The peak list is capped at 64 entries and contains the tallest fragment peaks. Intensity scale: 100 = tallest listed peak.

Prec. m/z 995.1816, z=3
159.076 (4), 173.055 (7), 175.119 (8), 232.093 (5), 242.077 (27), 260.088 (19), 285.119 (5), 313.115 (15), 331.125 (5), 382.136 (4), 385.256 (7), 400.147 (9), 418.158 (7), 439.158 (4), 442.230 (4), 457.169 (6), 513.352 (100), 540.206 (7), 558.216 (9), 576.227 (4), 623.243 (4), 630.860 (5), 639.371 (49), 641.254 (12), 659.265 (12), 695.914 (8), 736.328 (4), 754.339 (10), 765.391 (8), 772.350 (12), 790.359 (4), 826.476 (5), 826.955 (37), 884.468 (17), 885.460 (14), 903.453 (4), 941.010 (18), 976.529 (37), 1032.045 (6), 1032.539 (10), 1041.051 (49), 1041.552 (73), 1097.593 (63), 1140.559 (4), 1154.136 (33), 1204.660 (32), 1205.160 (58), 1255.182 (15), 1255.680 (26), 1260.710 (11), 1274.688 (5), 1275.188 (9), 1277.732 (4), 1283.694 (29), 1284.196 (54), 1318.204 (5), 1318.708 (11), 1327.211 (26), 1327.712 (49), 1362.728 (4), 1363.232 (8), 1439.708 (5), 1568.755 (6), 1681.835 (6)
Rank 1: DGSASGTTLLEALDC[+45.9877]ILPPTRPTDKPLR
Assignment confidence: very strong, 99%
Could also be: none in contention
Mods: methylthio (MMTS) blocking on C15
Chemical formula: C127H215N35O43S2
Theoretical neutral mass: 2982.5154 Da
Mass error: +2.5 ppm
Matched intensity: 91%
Bond coverage: 19 of 27
From protein: Elongation factor 1-alpha 1 (Eef1a1, P10126)
Protein positions: 220-247
Taxon: Mus musculus
Measured neutral mass: 2982.523 Da
Annotation: y1+ at 175.119; y3+ at 385.256; y4+ at 513.352; y7+ at 826.476; y11+ at 1277.732; y11++ at 639.371; y12++ at 695.914; y14++ at 826.955; y15++ at 884.468; y16++ at 941.010; y17++ at 976.529; y18++ at 1041.051; y19++ at 1097.593; y20++ at 1154.136; y21++ at 1204.660; y22++ at 1255.182; y23++ at 1283.694; y24++ at 1327.211; y25++ at 1362.728; b2+ at 173.055; b3+ at 260.088; b4+ at 331.125; b5+ at 418.158; b7+ at 576.227; b9+ at 790.359; y11-NH3+ at 1260.710; y11-NH3++ at 630.860; y18-H2O++ at 1032.045; y18-NH3++ at 1032.539; y23-H2O++ at 1274.688; y23-NH3++ at 1275.188; y24-H2O++ at 1318.204; b3-H2O+ at 242.077; b4-H2O+ at 313.115; b5-H2O+ at 400.147; b6-H2O+ at 457.169; b7-H2O+ at 558.216; b8-H2O+ at 659.265; b9-H2O+ at 772.350; a3+ at 232.093; internal SA at 159.076; internal PTDK at 442.230; y18++ iso1 at 1041.552; y21++ iso1 at 1205.160; y22++ iso1 at 1255.680; y23++ iso1 at 1284.196; y24-H2O++ iso1 at 1318.708; y24++ iso1 at 1327.712; y25++ iso1 at 1363.232

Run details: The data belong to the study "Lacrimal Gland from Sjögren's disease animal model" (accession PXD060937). Origin (species): Mus musculus. Lacrimal glands lysed in 8 M urea buffer, sonicated; 200 µg protein digested with trypsin/Lys-C on S-Trap; nanoLC (C18, 120 min gradient) on Orbitrap Fusion, DDA top-20 HCD, label-free quantitation. Conditions of this sample: material: lacrimal gland; strain: NOR/LtJ (NOD-derived); health: Sjögren's disease model (dry eye); time: 38 weeks of age; extract: urea lysate, S-Trap tryptic digest. The digestion used trypsin. Fragmentation was carried out by HCD, with Orbitrap Fusion ETD as the instrument.